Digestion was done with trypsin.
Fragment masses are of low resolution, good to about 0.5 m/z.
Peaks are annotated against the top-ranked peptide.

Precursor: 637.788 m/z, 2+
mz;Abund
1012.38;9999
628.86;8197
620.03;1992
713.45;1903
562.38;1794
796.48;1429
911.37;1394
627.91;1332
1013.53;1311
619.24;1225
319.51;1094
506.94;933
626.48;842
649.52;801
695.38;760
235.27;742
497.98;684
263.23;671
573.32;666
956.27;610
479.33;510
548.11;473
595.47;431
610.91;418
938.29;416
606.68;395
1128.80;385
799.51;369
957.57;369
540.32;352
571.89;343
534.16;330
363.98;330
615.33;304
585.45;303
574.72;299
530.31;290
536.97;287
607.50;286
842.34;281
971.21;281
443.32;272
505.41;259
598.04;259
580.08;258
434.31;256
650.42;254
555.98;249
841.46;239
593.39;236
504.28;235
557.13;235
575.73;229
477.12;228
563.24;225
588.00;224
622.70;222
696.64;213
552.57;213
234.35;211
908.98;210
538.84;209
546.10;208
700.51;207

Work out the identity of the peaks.
- 319.51: y3
- 434.31: y4
- 505.41: y5
- 562.38: y6
- 649.52: y7
- 796.48: y8
- 911.37: y9
- 1012.38: y10
- 506.94: y10^2+
- 263.23: b2
- 479.33: b4
- 626.48: b5
- 713.45: b6
- 841.46: b8
- 695.38: b6-18
- 235.27: a2
- 628.86: parent-18^2+
- 563.24: y6 isotope
- 650.42: y7 isotope

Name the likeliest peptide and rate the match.
1. YVTDFSGADGSR | 0.99

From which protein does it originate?
Ricin B lectin domain-containing protein (M408DRAFT_328562, A0A0C2XL12), residues 176 to 187.

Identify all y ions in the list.
y3, y4, y5, y6, y7, y8, y9 and y10.

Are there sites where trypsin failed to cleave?
No.